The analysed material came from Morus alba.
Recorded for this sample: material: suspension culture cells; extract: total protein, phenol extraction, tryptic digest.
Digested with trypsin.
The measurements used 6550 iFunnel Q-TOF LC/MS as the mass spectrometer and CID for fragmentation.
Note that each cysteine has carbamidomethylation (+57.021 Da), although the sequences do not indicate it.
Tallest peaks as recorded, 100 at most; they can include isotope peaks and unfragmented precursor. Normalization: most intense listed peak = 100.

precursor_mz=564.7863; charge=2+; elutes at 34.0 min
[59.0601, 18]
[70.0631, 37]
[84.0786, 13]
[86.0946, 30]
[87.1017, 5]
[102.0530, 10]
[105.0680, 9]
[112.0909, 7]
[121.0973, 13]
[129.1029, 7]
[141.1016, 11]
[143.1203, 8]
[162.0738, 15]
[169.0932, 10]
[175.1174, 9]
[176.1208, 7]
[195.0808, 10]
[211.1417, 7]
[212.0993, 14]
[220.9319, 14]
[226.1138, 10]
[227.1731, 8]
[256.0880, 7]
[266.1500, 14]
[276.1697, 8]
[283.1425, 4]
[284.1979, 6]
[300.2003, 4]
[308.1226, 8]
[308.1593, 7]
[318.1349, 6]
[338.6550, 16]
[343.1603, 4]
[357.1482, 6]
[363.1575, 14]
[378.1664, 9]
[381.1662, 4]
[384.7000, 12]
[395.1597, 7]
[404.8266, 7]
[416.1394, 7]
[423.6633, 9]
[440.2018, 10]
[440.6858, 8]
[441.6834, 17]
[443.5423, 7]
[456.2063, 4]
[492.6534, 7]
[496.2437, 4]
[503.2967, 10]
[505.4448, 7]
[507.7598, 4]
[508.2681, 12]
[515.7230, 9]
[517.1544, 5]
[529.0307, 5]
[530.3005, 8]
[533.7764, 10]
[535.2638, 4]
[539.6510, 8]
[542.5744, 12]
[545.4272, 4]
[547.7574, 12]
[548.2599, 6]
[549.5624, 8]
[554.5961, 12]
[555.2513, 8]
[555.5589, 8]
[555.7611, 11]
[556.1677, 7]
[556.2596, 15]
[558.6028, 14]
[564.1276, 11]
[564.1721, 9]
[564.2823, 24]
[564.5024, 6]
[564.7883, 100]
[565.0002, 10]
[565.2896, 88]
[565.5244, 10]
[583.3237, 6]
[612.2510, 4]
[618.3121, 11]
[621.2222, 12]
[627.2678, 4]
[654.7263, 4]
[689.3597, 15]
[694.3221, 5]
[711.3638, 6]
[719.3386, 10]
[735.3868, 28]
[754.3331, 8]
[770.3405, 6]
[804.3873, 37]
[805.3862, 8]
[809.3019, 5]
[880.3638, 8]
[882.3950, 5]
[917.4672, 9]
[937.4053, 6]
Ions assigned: 175.1174 y1, 276.1697 y2, 503.2967 y4, 618.3121 y5, 689.3597 y6, 804.3873 y7, 917.4672 y8, 507.7598 y9(2+), 212.0993 b2, 308.1593 b3-NH3, 564.7883 precursor(2+), 343.1603 int(DNL), 416.1394 int(DADN), 70.0631 imm P, 86.0946 imm L/I, 565.2896 precursor(2+) iso1, 805.3862 y7 iso1
Best hit: NPIDADNLTR
Posterior probability: 99%
Modified residues: none
Chemical formula: C46H77N15O18
Calculated monoisotopic mass: 1127.5571 Da
Share of listed intensity explained: 35%
Backbone bonds with an ion: 8 of 9
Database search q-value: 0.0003
Source protein: Mitochondrial import receptor subunit TOM20 (L484_010770, W9SIJ1)
Residues: 28-37
Measured neutral mass: 1127.558 Da
Residues the ladder does not order: N7-L8